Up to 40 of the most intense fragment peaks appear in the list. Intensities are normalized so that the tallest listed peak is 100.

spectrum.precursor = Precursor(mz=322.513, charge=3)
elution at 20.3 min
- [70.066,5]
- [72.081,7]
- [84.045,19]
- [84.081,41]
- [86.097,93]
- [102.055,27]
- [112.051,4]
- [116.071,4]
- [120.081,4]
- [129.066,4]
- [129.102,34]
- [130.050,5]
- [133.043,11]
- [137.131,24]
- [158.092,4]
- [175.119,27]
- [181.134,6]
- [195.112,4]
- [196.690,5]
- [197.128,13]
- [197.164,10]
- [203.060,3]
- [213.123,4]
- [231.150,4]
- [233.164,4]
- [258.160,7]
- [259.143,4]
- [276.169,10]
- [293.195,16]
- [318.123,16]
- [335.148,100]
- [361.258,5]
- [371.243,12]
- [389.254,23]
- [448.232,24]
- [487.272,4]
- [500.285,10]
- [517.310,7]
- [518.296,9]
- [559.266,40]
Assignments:
m/z 175.119: y1
m/z 335.148: y2
m/z 448.232: y3
m/z 276.169: b2
m/z 389.254: b3
m/z 518.296: b4
m/z 158.092: y1-NH3
m/z 318.123: y2-NH3
m/z 559.266: y4-H2O
m/z 258.160: b2-H2O
m/z 259.143: b2-NH3
m/z 371.243: b3-H2O
m/z 500.285: b4-H2O
m/z 361.258: a3
m/z 84.045: immonium E-H2O
m/z 84.081: immonium K-NH3
m/z 86.097: immonium L/I
m/z 102.055: immonium E
m/z 120.081: immonium F
m/z 133.043: immonium C(cam)
Interpretation: KFIEIC(+57.02)R
Assignment confidence: almost certain
Explained intensity: 75%
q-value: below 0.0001
Observed mass: 964.517 Da
Order not shown by the fragments: K1-F2

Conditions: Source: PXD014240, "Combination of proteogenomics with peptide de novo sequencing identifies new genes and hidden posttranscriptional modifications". Organism of origin: Sordaria macrospora. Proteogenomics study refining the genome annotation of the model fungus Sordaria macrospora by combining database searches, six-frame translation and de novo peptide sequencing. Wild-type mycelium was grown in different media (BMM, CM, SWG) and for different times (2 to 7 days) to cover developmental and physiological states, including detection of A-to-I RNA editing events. Experimental condition: strain: R19027 (wild type); genotype: wild type; genome: PRJNA391581; material: mycelium; time: 7 days; medium: BMM liquid medium; method: trypsin digestion, pH 8. Protease: trypsin.